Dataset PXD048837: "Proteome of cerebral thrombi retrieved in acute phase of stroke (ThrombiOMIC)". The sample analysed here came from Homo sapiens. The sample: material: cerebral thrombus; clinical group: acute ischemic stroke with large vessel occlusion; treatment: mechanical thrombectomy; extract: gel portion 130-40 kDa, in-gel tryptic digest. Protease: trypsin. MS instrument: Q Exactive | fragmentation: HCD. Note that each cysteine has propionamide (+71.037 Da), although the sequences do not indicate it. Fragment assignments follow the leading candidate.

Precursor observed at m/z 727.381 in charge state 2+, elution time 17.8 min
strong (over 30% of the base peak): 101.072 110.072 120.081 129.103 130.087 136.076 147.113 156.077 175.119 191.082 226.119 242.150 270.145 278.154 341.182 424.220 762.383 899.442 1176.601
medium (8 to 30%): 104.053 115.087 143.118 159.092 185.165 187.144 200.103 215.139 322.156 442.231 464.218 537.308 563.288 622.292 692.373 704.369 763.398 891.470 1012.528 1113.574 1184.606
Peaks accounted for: 147.113 [y1]; 278.154 [y2]; 464.218 [y4]; 563.288 [y5]; 762.383 [y7]; 899.442 [y8]; 1012.528 [y9]; 1113.574 [y10]; 1184.606 [y11]; 270.145 [b2]; 341.182 [b3]; 442.231 [b4]; 692.373 [b6]; 891.470 [b8]; 1176.601 [b11]; 129.103 [y1-H2O]; 130.087 [y1-NH3]; 424.220 [b4-H2O]; 537.308 [b5-H2O]; 242.150 [a2]; 187.144 [int. TL-CO]; 200.103 [int. AQ]; 215.139 [int. TL]; 101.072 [imm(Q)]; 104.053 [imm(M)]; 110.072 [imm(H)]
Proposed sequence: (+27.99)-QIATLHAQVADMK, fairly confident
Mods: formylation on the N-terminus; Explained intensity: 67%; Bond coverage: 9 of 12; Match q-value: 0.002; Protein: Myosin-9 (MYH9, P35579); Neutral mass: 1452.747 Da